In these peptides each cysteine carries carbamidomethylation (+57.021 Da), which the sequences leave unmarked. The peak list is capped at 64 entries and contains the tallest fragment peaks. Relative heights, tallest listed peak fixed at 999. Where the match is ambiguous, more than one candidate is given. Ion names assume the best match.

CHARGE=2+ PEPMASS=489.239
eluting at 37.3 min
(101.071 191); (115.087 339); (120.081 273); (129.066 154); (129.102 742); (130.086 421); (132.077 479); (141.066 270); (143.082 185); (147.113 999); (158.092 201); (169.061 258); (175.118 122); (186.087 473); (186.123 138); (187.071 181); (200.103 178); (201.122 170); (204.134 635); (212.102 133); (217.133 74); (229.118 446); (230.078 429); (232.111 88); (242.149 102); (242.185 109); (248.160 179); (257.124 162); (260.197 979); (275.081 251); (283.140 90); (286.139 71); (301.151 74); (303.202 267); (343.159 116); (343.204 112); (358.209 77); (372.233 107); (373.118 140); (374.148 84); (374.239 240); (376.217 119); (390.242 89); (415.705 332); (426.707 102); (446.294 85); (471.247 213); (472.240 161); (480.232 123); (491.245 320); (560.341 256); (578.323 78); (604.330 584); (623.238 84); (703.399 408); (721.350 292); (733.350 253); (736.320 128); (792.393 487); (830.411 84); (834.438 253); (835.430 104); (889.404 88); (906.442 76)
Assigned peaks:
ion	m/z
imm Q	101.071
y1-H2O	129.102
y1-NH3	130.086
y1	147.113
y2	248.160
b2	275.081
y3-H2O	358.209
b3	374.148
y3	376.217
precursor-H2O^2+	480.232
y4	491.245
y5	604.330
y6	703.399
Possible sequences:
1. NCVLDQTK: 0.99
Formula: C39H68N12O15S
Theoretical neutral mass: 976.4648 Da
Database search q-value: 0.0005
Measured neutral mass: 976.463 Da

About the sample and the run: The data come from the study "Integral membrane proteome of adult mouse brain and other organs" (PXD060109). Organism: Mus musculus. Membrane preparations extracted with 100 mM Na2CO3 pH 11, pellets solubilized in ComplexioLyte91, short SDS-PAGE, in-gel tryptic digestion; nanoLC C18 reversed-phase, LTQ Orbitrap XL (also Q Exactive HF-X), label-free quantification. Sample details: genotype: wild type; material: heart; extract: integral membrane fraction (carbonate-extracted); time: adult. The protein sample was treated with trypsin for digestion.